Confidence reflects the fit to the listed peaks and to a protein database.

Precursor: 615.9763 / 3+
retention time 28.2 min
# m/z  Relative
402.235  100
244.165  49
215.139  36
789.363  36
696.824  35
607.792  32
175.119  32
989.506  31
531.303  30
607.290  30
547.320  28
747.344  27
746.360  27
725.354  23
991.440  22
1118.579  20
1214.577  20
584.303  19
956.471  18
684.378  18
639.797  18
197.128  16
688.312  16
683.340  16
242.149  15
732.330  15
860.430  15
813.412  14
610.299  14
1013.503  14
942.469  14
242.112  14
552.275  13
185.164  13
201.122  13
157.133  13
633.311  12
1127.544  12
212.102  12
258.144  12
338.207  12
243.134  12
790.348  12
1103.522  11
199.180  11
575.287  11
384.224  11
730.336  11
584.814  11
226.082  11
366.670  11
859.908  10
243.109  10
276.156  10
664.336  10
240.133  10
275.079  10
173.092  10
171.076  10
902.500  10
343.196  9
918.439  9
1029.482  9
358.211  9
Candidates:
  KSTAMLSNAEEHATLSR, 99%
Modifications: none | Formula: C75H128N24O28S | Calculated monoisotopic mass: 1844.9051 Da | Mass error: +1.1 ppm | Intensity explained: 19% | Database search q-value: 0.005 | Residues the ladder does not order: K1-M5, A13-S16
Fragment matches: 175.119 (y1+); 358.211 (y3-NH3+); 547.320 (y5+); 607.792 (y11++); 610.299 (parent-NH3+++); 664.336 (y12++); 684.378 (y6+); 813.412 (y7+); 942.469 (y8+); 1013.503 (y9+); 1127.544 (y10+); 1214.577 (y11+)

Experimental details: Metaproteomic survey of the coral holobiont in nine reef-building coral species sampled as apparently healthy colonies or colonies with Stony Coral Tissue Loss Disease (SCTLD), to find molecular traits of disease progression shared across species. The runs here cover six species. Sample conditions: organism: Meandrina meandrites; material: coral nubbin (tissue with skeleton). Peptides were generated by digestion with trypsin. Acquisition was done on Orbitrap Fusion Lumos.